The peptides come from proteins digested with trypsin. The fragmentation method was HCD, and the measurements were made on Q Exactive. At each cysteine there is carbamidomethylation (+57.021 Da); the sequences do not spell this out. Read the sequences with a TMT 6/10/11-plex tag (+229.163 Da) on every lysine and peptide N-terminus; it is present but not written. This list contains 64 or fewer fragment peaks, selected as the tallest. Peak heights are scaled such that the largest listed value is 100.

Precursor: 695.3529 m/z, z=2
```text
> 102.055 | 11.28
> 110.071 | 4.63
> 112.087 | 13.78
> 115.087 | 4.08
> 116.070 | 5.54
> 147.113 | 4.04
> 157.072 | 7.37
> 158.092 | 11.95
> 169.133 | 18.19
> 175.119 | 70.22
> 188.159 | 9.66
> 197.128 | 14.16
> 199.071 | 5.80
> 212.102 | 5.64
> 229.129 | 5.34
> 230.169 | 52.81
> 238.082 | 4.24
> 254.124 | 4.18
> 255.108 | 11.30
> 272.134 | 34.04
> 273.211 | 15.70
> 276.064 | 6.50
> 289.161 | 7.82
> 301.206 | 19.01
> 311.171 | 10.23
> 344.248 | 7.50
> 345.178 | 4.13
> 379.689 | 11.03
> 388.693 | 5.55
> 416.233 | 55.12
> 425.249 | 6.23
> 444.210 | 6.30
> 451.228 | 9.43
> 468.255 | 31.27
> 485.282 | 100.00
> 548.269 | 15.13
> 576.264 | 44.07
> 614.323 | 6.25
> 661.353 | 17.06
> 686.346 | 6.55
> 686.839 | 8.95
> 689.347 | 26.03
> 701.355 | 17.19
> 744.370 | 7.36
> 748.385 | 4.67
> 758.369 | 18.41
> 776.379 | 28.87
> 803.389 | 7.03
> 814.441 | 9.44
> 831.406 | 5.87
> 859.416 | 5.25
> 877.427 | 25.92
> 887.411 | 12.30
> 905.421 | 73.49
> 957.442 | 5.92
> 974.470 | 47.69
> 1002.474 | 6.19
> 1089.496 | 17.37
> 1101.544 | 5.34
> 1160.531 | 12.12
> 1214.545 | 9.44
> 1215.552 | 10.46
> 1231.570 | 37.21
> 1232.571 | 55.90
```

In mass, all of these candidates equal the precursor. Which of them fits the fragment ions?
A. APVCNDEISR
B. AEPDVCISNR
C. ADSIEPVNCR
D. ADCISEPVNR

D, that is, ADCISEPVNR.

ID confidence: very strong, 99%
Fragment matches:
102.06: immonium E
112.09: immonium R-17
158.09: y1-17
169.13: internal PV-28
175.12: y1
197.13: internal PV
230.17: intact tag
272.13: y2-17
273.21: a1
276.06: internal DC
289.16: y2
301.21: b1
311.17: internal PVN
416.23: b2
468.26: y4-17
485.28: y4
548.27: a3
576.26: b3
614.32: y5
661.35: a4
686.35: precursor-18^2
686.84: precursor-17^2
689.35: b4
701.36: y6
748.39: a5
758.37: b5-18
776.38: b5
814.44: y7
877.43: a6
887.41: b6-18
905.42: b6
957.44: y8-17
974.47: y8
1002.47: b7
1089.50: y9
1101.54: b8